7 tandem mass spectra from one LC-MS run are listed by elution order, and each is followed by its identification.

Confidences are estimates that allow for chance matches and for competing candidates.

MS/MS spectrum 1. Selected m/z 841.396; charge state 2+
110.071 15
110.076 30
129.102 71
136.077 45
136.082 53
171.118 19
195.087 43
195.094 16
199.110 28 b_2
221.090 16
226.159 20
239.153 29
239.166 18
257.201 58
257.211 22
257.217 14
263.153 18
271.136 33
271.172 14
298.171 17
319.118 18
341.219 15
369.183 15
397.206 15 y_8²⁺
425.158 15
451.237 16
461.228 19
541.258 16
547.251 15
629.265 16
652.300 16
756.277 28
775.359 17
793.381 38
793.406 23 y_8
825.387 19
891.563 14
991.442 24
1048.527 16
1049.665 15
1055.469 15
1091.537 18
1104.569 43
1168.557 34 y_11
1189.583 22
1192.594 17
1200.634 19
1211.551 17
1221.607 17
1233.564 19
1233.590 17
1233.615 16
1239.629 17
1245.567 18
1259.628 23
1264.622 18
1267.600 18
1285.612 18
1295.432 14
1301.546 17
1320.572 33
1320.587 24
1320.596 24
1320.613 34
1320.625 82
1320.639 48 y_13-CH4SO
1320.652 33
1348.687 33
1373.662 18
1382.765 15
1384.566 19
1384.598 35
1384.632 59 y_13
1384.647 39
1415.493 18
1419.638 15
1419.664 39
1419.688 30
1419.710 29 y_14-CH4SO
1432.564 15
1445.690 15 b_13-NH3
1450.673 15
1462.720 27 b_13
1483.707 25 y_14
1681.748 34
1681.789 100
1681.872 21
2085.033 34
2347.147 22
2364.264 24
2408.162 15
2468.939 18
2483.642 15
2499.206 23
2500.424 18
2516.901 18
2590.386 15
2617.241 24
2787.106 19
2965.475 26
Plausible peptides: {"TPVSEDM[Oxidation]LGRVFNGSG": 0.90}
Modified residues: oxidation on M7; Neutral mass: 1680.777 Da; Order not fixed by the main ion series: T1-P2, S4-E5, D6-L8, G9-N13, G14-G16

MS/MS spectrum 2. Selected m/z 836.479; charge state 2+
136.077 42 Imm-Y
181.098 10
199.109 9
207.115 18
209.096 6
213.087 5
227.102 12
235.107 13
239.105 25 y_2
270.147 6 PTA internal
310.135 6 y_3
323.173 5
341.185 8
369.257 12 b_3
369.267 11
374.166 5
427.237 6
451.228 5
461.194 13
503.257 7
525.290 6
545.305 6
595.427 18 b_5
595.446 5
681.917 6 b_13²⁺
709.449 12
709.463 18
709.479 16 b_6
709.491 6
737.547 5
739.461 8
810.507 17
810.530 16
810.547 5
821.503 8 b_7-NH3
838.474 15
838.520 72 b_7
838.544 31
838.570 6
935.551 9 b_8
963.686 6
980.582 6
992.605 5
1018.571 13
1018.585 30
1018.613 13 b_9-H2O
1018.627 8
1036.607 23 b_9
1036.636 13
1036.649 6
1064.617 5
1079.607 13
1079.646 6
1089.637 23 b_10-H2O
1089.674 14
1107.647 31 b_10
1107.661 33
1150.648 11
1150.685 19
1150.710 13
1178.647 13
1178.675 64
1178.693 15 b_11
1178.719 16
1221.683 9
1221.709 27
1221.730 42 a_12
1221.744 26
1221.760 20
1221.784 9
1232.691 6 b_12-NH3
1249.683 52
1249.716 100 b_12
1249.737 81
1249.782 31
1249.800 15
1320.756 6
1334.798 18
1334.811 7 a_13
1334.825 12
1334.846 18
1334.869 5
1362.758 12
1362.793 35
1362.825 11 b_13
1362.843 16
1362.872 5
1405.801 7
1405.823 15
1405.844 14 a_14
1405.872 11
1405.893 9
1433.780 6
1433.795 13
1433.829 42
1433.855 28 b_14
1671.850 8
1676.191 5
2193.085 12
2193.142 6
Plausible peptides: {"VLRIINEPTAAAIAYG": 0.99}
Modified residues: none; Neutral mass: 1670.943 Da; Order not fixed by the main ion series: V1-R3, Y15-G16

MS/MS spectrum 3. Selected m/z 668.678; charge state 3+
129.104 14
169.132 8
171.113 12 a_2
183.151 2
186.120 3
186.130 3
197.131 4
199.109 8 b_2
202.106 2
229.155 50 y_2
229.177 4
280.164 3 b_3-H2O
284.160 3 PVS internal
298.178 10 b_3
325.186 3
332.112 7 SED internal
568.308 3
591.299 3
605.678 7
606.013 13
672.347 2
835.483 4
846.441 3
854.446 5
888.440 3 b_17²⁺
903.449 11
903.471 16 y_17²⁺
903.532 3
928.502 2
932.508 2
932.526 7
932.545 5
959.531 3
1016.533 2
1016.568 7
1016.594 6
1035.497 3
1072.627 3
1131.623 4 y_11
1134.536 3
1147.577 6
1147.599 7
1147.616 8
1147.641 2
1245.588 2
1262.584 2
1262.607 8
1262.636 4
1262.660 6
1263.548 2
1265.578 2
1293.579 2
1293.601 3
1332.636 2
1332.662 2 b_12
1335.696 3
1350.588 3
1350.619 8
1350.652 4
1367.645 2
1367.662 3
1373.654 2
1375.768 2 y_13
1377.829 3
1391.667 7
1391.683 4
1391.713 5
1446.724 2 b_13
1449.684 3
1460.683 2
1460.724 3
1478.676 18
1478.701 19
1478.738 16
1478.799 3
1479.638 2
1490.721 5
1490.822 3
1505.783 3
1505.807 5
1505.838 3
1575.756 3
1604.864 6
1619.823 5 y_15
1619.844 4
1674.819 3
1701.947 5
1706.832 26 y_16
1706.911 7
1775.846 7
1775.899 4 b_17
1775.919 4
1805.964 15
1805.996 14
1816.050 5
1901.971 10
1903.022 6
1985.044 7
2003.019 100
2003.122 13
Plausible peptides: {"TPVSEDMLGRVFNGSGKPI": 0.90}
Modified residues: none; Neutral mass: 2003.012 Da; Order not fixed by the main ion series: T1-P2, E5-D6, M7-L8, G9-F12, G14-K17, P18-I19

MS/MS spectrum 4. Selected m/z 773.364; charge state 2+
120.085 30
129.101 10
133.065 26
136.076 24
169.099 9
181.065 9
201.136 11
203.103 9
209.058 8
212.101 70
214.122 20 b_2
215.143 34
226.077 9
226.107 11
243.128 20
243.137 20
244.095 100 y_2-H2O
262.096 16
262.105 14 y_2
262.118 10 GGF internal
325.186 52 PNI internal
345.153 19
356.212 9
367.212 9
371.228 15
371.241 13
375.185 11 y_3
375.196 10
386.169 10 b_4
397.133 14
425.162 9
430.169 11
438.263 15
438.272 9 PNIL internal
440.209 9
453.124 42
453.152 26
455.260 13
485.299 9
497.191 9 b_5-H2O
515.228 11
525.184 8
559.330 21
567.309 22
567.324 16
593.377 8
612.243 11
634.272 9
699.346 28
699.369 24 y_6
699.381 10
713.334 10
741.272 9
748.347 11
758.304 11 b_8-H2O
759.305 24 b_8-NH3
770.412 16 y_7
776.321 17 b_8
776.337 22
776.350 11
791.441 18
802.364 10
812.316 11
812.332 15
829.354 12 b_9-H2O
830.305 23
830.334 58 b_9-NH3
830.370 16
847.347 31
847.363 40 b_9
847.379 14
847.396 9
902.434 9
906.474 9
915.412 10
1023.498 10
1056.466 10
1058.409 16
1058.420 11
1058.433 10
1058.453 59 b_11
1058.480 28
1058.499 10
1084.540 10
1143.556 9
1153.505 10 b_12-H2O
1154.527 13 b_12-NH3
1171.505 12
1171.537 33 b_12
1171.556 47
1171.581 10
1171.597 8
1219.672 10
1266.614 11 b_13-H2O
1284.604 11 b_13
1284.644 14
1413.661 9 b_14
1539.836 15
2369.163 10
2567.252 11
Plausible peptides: {"NVGDEGGFAPNILEN": 0.99}
Modified residues: none; Neutral mass: 1544.713 Da; Order not fixed by the main ion series: N1-V2, G3-D4, E5-F8, P10-N11

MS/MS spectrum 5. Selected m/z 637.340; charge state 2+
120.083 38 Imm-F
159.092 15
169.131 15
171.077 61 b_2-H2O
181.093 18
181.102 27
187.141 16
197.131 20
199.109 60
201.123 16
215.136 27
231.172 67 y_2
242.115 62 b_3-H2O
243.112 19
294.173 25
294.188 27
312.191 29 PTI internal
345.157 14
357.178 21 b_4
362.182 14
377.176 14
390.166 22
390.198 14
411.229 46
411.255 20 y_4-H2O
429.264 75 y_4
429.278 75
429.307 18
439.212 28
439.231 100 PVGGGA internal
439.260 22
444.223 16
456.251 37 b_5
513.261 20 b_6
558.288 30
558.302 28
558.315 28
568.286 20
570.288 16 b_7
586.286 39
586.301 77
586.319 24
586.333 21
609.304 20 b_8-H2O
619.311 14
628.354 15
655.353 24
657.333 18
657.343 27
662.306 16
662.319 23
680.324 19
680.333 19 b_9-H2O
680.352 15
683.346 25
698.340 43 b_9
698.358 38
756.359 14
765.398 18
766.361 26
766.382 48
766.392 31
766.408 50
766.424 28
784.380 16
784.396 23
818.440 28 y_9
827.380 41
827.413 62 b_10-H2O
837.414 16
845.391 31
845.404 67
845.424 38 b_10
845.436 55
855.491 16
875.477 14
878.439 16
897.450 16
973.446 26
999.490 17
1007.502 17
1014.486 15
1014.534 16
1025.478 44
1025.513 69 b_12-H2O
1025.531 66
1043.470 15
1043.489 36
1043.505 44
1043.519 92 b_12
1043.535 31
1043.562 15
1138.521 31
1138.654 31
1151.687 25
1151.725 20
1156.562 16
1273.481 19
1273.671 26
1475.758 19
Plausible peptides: {"STAPVGGGAFPTIV": 0.99}
Modified residues: none; Organism: Homo sapiens; Neutral mass: 1272.665 Da; Order not fixed by the main ion series: S1-P4, G8-A9, P11-T12, I13-V14

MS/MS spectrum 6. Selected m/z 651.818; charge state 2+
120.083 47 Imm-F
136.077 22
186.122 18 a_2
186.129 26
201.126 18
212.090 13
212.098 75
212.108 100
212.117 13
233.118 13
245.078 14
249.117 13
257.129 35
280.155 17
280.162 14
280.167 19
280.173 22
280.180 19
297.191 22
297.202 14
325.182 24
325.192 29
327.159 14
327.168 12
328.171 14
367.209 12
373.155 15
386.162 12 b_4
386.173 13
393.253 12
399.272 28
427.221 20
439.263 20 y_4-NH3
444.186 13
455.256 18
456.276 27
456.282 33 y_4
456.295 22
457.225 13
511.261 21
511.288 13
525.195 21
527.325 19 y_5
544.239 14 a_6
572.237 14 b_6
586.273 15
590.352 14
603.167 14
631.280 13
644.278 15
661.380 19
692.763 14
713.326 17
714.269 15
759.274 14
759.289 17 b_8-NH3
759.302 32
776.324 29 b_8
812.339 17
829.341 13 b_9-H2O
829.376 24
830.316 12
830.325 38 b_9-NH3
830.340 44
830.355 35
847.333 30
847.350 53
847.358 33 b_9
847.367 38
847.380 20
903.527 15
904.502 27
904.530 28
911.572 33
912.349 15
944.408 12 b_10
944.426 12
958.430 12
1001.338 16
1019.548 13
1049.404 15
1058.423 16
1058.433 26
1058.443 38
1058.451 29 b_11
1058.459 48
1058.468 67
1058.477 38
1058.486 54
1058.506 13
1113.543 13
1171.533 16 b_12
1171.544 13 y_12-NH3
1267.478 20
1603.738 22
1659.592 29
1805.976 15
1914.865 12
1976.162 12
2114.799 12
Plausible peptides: {"NVGDEGGFAPNIL": 0.99}
Modified residues: none; Neutral mass: 1301.621 Da; Order not fixed by the main ion series: N1-D4, E5-G6, G7-F8

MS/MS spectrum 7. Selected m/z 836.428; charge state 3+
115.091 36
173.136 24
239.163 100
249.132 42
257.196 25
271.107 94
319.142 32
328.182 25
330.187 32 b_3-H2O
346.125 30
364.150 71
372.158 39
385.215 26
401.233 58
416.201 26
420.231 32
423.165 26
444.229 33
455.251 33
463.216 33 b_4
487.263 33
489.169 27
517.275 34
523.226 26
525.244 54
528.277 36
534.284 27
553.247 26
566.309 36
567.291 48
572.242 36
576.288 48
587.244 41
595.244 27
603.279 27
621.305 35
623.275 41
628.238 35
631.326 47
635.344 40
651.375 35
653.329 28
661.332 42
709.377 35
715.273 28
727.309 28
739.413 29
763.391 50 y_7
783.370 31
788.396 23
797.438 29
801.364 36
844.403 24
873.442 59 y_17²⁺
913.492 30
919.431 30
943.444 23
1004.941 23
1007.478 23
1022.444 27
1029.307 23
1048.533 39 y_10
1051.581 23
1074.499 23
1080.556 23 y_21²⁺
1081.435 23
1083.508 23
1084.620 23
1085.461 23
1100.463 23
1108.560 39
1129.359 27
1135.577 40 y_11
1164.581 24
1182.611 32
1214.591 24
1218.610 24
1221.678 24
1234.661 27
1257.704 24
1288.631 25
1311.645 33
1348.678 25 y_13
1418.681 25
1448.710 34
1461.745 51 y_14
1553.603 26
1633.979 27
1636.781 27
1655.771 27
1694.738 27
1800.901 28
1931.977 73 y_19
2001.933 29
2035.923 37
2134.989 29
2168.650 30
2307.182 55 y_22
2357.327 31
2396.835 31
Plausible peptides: {"VTFDIDANGILNVSAVDKSTGKEN": 0.90}
Modified residues: none; Organism: Homo sapiens; Neutral mass: 2506.262 Da; Order not fixed by the main ion series: V1-T2, D6-A7, N8-I10, N12-V13, A15-D17, K18-N24

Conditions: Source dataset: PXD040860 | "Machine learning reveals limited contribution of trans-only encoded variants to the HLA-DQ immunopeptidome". Sample origin: Homo sapiens. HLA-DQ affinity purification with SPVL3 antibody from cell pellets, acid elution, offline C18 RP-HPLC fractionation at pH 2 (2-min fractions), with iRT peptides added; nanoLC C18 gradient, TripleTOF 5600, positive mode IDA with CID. Recorded for this sample: run type: fraction series; strain: IHW09090; material: HLA-homozygous B lymphoblastoid cells; medium: RPMI with 15% fetal bovine serum and sodium pyruvate; extract: HLA-DQ-bound peptides (SPVL3 antibody affinity eluate); fraction: RP-HPLC fraction 23. These peptides were analyzed without prior protease digestion. The measurements were made on TripleTOF 5600.